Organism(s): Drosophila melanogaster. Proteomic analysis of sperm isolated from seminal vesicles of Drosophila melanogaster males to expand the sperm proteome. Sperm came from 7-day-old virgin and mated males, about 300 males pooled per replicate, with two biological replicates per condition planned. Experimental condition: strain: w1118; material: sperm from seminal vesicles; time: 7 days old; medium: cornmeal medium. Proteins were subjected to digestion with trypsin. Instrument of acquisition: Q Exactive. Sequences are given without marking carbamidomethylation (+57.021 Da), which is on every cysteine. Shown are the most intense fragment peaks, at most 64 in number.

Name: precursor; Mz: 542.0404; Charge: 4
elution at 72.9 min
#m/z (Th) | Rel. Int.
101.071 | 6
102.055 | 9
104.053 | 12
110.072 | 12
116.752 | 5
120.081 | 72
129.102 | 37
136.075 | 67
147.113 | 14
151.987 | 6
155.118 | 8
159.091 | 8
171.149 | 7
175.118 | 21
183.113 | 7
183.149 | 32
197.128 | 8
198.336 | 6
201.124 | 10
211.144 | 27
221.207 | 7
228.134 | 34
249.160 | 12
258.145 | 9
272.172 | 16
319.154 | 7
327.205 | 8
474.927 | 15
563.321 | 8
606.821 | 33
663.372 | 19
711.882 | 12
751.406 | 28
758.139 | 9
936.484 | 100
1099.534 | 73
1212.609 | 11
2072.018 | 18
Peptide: AGVVVMADPLLYGQSTYKPR (0.99)
Modified residues: none
Chemical formula: C98H157N25O28S
Monoisotopic mass: 2164.1351 Da
Mass error: -1.2 ppm
Bonds covered: 11 of 19
Source protein: Cytosol aminopeptidase (S-Lap4, Q95R35)
Location: 366-385
Order not fixed by the main ion series: A1-V3, V5-D8, G13-Q14, S15-T16, Y17-K18
Fragment assignments: 101.07 (a2); 104.05 (M immonium); 136.08 (Y immonium); 175.12 (y1); 183.15 (int PL-CO); 211.14 (int PL); 228.13 (b3); 272.17 (y2); 327.21 (b4); 474.93 (y12+++); 563.32 (y4); 606.82 (y10++); 663.37 (y11++); 711.88 (y12++); 751.41 (y6); 936.48 (y8); 1099.53 (y9)